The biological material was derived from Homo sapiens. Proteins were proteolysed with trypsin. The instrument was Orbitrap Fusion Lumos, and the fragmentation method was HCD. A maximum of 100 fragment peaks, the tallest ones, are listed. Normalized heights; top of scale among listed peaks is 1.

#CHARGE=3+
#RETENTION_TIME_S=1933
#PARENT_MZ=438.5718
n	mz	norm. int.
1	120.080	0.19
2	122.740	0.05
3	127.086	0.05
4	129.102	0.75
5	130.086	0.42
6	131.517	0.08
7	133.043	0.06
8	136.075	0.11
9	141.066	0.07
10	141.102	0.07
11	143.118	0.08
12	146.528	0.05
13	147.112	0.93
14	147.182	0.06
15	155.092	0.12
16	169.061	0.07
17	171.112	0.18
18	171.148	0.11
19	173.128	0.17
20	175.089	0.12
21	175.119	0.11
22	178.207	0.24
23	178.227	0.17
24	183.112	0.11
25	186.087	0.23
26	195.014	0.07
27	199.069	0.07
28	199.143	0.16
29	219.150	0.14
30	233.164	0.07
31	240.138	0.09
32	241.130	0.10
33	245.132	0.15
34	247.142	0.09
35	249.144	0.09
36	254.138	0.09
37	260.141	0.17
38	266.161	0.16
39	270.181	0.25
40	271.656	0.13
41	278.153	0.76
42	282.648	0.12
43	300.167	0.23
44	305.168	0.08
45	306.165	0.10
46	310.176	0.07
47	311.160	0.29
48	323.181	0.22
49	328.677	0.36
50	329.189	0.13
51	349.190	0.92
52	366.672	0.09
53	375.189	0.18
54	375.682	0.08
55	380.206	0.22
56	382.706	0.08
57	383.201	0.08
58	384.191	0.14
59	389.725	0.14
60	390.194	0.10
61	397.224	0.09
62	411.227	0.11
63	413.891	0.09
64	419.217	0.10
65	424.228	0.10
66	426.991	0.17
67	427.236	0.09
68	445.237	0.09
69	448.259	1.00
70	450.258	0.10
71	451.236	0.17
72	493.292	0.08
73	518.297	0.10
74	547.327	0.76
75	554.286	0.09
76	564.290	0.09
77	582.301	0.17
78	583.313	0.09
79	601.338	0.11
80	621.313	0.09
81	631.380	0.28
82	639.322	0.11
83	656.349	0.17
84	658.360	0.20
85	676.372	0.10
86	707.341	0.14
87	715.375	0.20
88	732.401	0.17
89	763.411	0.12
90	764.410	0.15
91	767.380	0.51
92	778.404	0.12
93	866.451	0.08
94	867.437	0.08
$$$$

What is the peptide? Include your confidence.
HK[+114.0429]TTGQVVAMK (0.99)

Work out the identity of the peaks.
y1 +K at 147.11; y2 +M at 278.15; y3 +A at 349.19; y4 +V at 448.26; y5 +V at 547.33; y7 +GQ at 732.40; b2 +HK[+114.0429] at 380.21; b3^2 +T at 241.13; b4 +T at 582.30; b5 +G at 639.32; b6 +Q at 767.38; b6^2 at 384.19; b7 +V at 866.45; y1-H2O at 129.10; y1-NH3 at 130.09; y2-H2O at 260.14; y6-NH3 at 658.36; y7-NH3 at 715.38; b4-H2O at 564.29; b4-H2O^2 at 282.65; b5-H2O at 621.31; b5-H2O^2 at 311.16; b6-H2O^2 at 375.19; b6-NH3^2 at 375.68; VA-CO internal at 143.12; VA internal at 171.11; VV-CO internal at 171.15; GQ internal at 186.09; VV internal at 199.14; VVA internal at 270.18

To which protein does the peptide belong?
Cyclin-dependent kinase 1 (CDK1, P06493), residues 23 to 33.